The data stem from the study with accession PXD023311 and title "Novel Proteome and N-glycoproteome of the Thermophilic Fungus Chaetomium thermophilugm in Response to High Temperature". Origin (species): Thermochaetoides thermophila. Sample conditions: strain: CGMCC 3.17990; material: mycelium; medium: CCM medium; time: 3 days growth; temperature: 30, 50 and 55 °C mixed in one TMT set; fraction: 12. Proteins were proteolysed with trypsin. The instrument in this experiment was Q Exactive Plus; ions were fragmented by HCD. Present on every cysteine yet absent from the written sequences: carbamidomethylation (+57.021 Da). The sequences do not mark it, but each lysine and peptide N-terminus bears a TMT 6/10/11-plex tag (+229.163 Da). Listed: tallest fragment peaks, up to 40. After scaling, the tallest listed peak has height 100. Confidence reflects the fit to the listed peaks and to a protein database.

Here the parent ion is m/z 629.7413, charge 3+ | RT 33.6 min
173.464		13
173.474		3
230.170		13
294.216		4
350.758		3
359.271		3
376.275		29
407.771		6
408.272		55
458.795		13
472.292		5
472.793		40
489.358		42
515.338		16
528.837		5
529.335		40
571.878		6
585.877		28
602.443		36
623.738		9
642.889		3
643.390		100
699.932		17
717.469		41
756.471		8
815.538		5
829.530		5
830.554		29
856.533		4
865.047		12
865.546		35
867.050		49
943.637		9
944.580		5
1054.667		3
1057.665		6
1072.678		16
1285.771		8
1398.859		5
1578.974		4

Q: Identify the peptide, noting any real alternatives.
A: KLDEILDILK (near certain)

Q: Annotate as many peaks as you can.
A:
ion	m/z
cleaved tag	230.170
b1++	294.216
b2++	350.758
y1	376.275
b3++	408.272
b4++	472.793
y2	489.358
b5++	529.335
b6++	585.877
y3	602.443
parent-H2O+++	623.738
b7++	643.390
b8++	699.932
y4	717.469
b9++	756.471
b3	815.538
y5	830.554
y6	943.637
b4	944.580
y7-H2O	1054.667
b5	1057.665
y7	1072.678
b7	1285.771
b8	1398.859